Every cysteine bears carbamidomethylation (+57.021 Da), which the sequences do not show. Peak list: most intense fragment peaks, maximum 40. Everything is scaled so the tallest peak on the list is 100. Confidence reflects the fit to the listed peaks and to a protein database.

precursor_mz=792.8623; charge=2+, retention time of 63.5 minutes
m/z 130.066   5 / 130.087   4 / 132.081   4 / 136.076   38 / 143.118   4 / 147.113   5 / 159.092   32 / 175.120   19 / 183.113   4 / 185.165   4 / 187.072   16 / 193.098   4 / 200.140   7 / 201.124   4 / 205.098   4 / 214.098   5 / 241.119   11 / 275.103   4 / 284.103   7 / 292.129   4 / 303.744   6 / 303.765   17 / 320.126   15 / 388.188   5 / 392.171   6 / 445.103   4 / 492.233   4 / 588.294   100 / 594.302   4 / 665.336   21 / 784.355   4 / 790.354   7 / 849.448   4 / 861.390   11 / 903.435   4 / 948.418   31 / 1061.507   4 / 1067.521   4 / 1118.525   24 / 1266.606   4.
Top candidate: DGFFGLSASDPVGCR
How sure: almost certain
Other candidates: none close
Modifications: only the fixed ones; Theoretical neutral mass: 1583.7038 Da; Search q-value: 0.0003; Source protein: Laminin subunit beta 2 (LAMB2, F7BK38); Location: 492-506; Taxon: Equus caballus; Measured neutral mass: 1583.710 Da
Fragment assignments:
| m/z | ion |
|---|---|
| 588.29 | y5 |
| 948.42 | y9 |
| 1118.53 | y11 |
| 175.12 | y1 |
| 320.13 | b3 |
| 861.39 | y8 |
| 790.35 | y7 |
| 392.17 | y3 |
| 1061.51 | y10 |
| 205.10 | int GF |
| 201.12 | int LS |
| 183.11 | int LS-18 |
| 292.13 | a3 |
| 784.36 | precursor-17^2 |

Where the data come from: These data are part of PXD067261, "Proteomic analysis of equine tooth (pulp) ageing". Sample organism: Equus caballus. Label-free proteomics of horse cheek tooth dental pulp to characterise protein changes with ageing and dental disease. Teeth came from mature adult, old healthy and diseased (apical infection) horses, with old healthy teeth as age-matched controls for disease. The sample: material: dental pulp of cheek tooth; extract: guanidine hydrochloride extract. Peptides were generated by digestion with trypsin. The measurements were made on Q Exactive HF.